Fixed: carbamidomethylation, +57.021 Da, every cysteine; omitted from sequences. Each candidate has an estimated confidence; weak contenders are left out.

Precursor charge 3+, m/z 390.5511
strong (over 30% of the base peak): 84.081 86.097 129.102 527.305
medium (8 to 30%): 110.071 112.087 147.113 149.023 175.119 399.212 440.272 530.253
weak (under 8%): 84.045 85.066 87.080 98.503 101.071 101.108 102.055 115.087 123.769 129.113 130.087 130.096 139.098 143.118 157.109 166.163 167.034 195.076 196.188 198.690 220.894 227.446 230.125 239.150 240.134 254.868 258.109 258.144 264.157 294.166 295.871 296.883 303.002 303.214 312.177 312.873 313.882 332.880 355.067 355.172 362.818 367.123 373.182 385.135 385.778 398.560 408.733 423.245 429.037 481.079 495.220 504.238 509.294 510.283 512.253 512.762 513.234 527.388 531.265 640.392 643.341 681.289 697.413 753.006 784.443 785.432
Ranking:
1) KQESGISHRK (99%)
Molecular formula: C48H84N18O16
Calculated mass: 1168.6313 Da
Protein match: Regulator of nonsense transcripts 3B (UPF3B, Q9BZI7)
Protein's organism: Homo sapiens
Measured neutral mass: 1168.631 Da
Annotation: y1 = 147.11, y2 = 303.21, y3 = 440.27, y4 = 527.31, y4(2+) = 264.16, y5 = 640.39, y6 = 697.41, y7 = 784.44, b5 = 530.25, b6 = 643.34, y1-H2O = 129.10, y1-NH3 = 130.09, y3-NH3 = 423.25, y4-H2O = 509.29, y4-NH3 = 510.28, y9-NH3(2+) = 512.76, b2-H2O = 239.15, b2-NH3 = 240.13, b5-NH3 = 513.23, a1 = 101.11, internal-SGI = 258.14, imm. E-H2O = 84.05, imm. K-NH3 = 84.08, imm. L/I = 86.10, imm. Q = 101.07, imm. E = 102.06, imm. H = 110.07, imm. R-NH3 = 112.09, imm. R = 129.11

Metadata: The sample analysed here came from Homo sapiens. Sample conditions: material: cell line; strain: OVSAHO. Protease for the digest: trypsin. Fragmentation by HCD.